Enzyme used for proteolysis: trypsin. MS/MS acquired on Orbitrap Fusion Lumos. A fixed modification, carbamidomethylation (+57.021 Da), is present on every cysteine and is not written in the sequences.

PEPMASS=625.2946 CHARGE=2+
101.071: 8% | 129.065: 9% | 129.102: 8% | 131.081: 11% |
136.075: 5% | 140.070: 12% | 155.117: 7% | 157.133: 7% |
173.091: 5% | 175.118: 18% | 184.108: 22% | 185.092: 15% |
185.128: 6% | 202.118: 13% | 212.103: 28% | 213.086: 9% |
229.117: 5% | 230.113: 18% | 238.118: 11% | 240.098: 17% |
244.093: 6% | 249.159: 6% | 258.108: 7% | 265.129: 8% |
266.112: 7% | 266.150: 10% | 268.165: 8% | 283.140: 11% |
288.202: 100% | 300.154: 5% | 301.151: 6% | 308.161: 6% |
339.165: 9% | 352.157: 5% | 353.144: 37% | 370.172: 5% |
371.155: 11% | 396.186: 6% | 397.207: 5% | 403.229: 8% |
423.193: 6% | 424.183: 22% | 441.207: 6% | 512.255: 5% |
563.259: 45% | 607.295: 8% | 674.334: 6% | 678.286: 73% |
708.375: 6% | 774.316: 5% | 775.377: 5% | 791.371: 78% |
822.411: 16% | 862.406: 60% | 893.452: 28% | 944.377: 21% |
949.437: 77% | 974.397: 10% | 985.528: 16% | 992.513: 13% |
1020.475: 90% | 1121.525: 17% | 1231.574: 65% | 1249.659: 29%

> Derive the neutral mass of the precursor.
1248.575 Da, which is the difference m/z − 1.00728 multiplied by 2.

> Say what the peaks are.
a1 101.07
int AL-28 157.13
int TA 173.09
y1 175.12
int AL 185.13
a2 202.12
b2-18 212.10
b2-17 213.09
int LD 229.12
b2 230.11
b3-18 283.14
y2 288.20
int ALD 300.15
b3 301.15
b4-18 370.17
b4-17 371.16
y6^2 396.19
y3 403.23
y7-17^2 423.19
b5-18 441.21
y4 563.26
y5 678.29
y6 791.37
y7 862.41
b9-18 944.38
y8 949.44
y9 1020.48
y10 1121.53

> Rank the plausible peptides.
QTASALDCDLR
Reliability: 99%
Next best: nothing close